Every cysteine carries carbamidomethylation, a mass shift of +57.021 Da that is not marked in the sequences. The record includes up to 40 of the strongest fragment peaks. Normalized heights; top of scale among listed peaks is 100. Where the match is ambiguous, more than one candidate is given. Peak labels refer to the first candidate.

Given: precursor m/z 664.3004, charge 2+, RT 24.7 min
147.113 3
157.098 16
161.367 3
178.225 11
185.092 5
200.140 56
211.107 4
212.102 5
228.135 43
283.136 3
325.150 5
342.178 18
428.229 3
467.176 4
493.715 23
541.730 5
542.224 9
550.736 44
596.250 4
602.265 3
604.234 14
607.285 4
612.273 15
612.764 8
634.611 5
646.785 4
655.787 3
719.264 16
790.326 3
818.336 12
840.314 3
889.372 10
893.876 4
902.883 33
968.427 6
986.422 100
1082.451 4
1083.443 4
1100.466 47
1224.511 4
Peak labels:
y1 +K	147.113
y3 +CC	467.176
y4 +H	604.234
y5 +D	719.264
y6 +V	818.336
y7 +A	889.372
y8 +P	986.422
y8^2+	493.715
y9 +N	1100.466
y9^2+	550.736
y10^2+ +I	607.285
b2 +NI	228.135
b3 +N	342.178
y9-H2O	1082.451
y9-NH3	1083.443
y9-H2O^2+	541.730
y9-NH3^2+	542.224
b2-NH3	211.107
b3-NH3	325.150
a2	200.140
precursor-NH3^2+	655.787
int. NP	212.102
Best candidate: NINPAVDHCCK - very strong, 99%
Modifications: only the fixed ones
Calculated mass: 1326.5809 Da
Precursor error: +4.0 ppm
Matched intensity: 77%
Cleavages seen: 9 of 10
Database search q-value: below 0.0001
Observed mass: 1326.586 Da

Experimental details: Protein digestion was performed with trypsin. How were the spectra acquired? On Orbitrap Fusion Lumos, using HCD.